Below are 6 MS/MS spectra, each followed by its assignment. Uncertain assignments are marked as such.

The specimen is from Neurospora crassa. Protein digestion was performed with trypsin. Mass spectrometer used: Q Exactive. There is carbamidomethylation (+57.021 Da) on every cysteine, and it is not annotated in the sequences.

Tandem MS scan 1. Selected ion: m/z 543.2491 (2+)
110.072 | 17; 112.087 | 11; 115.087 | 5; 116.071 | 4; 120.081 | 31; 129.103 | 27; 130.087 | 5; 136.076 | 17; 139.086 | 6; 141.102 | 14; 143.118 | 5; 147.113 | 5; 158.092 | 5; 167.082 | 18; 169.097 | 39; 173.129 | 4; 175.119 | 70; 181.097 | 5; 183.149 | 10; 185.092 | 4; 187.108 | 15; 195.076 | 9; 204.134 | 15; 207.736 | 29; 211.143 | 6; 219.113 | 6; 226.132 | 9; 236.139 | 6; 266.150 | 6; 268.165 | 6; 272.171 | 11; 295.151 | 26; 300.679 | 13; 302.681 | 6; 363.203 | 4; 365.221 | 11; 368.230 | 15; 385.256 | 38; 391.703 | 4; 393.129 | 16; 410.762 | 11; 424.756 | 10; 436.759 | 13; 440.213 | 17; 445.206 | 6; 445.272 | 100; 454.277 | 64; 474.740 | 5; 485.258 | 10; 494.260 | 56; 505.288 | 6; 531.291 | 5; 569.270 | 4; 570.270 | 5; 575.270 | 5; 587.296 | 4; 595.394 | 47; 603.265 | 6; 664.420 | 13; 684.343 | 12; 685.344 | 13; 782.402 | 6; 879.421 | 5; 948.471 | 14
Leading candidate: no peptide assigned

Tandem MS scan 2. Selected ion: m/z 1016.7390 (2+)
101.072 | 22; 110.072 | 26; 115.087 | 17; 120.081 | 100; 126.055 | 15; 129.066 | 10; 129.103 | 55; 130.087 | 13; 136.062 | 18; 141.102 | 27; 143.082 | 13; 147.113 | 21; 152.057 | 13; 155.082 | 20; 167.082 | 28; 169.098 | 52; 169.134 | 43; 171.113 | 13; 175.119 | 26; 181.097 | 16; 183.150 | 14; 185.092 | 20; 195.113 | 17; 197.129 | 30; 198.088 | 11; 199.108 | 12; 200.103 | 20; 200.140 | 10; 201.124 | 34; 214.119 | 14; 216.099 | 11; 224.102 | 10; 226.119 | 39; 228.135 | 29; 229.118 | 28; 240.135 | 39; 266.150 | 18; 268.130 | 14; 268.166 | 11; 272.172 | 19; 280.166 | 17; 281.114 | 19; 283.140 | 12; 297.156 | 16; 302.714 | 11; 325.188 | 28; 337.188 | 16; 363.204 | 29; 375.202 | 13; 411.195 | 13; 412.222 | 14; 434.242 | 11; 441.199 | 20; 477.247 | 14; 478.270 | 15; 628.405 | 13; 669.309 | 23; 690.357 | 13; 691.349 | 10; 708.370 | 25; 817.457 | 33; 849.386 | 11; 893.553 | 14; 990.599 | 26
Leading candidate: unidentified

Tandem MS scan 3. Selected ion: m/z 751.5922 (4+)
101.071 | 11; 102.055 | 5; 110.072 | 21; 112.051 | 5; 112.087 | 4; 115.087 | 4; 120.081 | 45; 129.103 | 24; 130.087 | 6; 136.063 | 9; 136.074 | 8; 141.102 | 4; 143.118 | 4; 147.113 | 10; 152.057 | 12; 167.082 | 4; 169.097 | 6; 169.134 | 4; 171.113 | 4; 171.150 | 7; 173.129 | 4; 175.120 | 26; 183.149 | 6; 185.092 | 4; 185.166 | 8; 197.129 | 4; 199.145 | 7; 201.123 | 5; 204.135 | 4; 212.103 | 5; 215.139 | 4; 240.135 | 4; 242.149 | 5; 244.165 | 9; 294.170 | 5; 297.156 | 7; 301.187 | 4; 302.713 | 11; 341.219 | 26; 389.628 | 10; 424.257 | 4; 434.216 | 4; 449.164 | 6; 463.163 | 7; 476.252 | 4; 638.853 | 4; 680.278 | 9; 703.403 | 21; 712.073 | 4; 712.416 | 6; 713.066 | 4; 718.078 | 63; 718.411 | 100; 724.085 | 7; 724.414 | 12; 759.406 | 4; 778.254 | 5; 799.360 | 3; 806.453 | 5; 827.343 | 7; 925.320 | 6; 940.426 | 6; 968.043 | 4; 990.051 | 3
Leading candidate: unknown

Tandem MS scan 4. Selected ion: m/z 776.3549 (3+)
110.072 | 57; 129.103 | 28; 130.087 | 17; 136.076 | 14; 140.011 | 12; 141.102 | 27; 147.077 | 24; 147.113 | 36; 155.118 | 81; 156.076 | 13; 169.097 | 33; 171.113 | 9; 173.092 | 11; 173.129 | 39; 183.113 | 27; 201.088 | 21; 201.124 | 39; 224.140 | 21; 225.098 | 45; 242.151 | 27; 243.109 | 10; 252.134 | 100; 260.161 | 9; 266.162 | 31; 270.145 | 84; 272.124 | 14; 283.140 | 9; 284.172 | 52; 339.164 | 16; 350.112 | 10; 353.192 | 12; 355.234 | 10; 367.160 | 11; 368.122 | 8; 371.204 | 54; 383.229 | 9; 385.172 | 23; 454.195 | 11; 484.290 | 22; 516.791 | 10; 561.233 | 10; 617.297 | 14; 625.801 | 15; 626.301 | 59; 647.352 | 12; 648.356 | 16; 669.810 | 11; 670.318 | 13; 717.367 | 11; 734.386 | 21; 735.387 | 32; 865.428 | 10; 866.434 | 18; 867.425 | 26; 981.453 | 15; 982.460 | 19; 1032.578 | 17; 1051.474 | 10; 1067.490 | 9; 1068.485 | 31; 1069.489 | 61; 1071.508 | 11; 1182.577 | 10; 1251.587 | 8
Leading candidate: no reliable match

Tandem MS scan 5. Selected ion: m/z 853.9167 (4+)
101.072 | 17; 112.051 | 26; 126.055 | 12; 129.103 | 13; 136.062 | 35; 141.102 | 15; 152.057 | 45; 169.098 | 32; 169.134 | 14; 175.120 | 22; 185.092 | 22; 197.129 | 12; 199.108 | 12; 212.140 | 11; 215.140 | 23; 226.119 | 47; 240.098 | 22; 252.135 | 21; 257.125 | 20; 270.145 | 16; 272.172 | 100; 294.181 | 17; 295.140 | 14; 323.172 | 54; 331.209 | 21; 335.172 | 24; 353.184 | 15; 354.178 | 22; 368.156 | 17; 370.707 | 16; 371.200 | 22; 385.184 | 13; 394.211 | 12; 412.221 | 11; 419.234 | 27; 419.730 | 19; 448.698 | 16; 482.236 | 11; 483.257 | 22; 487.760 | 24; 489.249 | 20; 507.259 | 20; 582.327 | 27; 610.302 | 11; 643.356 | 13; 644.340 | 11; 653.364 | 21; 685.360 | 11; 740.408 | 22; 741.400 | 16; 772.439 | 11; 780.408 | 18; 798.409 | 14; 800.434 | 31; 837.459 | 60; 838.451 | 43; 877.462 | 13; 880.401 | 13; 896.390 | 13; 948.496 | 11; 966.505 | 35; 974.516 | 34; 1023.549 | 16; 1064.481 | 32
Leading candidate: TPAQAIHTGGHQVDGINYGGFVTGANFASSQGPR - uncertain
Annotated peaks:
y1 175.120
y2 272.172
y9++ 482.236
b2 199.108
b3 270.145
b6 582.327
b9 877.462
b3-H2O 252.135
imm(Q) 101.072

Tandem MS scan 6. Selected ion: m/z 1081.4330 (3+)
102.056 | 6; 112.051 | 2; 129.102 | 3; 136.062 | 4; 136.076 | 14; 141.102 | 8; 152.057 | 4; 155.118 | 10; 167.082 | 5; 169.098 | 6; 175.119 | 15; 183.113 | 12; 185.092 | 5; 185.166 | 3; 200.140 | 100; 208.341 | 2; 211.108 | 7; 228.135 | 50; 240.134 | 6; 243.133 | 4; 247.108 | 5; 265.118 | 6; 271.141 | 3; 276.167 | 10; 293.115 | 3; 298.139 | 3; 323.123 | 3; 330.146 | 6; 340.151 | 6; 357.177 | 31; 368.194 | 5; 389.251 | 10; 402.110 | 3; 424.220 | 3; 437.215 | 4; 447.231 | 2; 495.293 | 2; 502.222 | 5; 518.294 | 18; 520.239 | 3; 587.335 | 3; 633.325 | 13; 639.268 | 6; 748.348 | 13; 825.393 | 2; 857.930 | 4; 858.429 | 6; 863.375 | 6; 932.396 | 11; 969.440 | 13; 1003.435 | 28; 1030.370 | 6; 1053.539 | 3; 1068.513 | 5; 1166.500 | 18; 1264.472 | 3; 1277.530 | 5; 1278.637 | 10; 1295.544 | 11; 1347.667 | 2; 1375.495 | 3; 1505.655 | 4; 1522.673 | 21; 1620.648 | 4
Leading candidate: unknown